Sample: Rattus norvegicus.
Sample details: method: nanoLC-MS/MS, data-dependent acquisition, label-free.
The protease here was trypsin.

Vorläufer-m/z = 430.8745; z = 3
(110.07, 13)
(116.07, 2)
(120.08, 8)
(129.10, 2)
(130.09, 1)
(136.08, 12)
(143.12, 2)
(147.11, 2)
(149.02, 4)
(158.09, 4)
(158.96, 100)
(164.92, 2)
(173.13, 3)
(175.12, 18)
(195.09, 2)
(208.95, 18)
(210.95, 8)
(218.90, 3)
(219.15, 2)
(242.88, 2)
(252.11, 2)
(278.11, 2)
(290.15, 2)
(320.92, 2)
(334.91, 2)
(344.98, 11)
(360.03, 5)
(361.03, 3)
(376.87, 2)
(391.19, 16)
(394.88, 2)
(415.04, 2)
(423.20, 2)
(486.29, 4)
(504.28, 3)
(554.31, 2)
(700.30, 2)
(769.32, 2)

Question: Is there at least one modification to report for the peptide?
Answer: No modification to report.

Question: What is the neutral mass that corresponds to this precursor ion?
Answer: In daltons, 1289.602, from (m/z − 1.00728) × 3.

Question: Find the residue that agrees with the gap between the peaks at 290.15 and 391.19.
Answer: Peak-to-peak difference 101.04; matches threonine (T), residue mass 101.05.

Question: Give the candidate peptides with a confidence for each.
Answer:
* DGIHGGYSITDR, 99%

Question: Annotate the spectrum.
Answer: y1 175.12, y2 290.15, y3 391.19, y4 504.28, b4 423.20, b7 700.30, y1-NH3 158.09, b8-H2O 769.32, HGG internal 252.11, GGY internal 278.11, imm. H 110.07, imm. Y 136.08

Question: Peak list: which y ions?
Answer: y1, y2, y3 and y4.